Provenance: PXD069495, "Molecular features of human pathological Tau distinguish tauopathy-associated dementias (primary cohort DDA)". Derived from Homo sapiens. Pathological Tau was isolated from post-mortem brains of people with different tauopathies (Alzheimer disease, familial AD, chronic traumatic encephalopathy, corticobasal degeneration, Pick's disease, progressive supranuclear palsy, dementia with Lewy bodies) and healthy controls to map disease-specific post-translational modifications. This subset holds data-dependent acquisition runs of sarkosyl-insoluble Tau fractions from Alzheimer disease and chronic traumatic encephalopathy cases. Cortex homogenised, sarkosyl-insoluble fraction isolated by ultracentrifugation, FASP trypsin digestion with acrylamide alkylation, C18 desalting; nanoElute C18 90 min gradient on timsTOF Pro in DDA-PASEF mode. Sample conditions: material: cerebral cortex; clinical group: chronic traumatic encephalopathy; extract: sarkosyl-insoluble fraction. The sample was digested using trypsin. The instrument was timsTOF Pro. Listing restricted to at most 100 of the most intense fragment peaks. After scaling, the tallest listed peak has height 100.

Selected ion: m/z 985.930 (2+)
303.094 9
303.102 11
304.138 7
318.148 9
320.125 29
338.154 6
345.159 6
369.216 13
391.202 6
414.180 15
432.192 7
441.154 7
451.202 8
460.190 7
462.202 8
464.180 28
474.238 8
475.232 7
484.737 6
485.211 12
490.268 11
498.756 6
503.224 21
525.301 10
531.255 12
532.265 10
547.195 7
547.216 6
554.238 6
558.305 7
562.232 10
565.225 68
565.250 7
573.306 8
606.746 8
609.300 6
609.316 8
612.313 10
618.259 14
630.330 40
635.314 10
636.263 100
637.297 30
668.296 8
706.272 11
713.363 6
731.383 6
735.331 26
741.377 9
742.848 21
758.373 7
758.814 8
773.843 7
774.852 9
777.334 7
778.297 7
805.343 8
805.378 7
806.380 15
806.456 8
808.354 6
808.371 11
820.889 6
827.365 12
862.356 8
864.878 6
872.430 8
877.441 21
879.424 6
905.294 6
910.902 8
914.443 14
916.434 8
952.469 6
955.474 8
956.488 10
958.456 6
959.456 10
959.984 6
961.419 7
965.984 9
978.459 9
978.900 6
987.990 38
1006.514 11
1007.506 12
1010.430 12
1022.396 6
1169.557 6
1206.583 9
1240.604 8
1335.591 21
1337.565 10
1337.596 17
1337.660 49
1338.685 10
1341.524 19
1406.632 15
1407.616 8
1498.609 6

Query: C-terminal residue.
Aspartate (D).

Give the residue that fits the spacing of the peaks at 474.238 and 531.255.
Here the gap is 57.017, a match for glycine (G) with its residue mass of 57.021.

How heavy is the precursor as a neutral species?
The neutral mass is 1969.845 Da, from (m/z − 1.00728) × 2.

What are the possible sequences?
VSC[+71.0371]LGVTDDGM[+15.9949]AVATGSWD
Confidence: 0.99
Other contenders: none close

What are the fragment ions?
* 318.148 = internal M[+15.9949]AV
* 320.125 = y2
* 345.159 = internal C[+71.0371]LG
* 432.192 = internal SC[+71.0371]LG
* 464.180 = y4
* 474.238 = b4
* 531.255 = b5
* 547.216 = y5-H2O
* 565.225 = y5
* 612.313 = b6-H2O
* 618.259 = y6-H2O
* 630.330 = b6
* 636.263 = y6
* 713.363 = b7-H2O
* 731.383 = b7
* 735.331 = y7
* 806.380 = y8
* 961.419 = b9
* 1010.430 = y10
* 1335.591 = b13
* 1341.524 = y13
* 1406.632 = b14

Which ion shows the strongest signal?
That peak, m/z 636.263, is y6: the last 6 residues (ATGSWD), charge 1+.

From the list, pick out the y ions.
y2, y4, y5, y6, y7, y8, y10 and y13.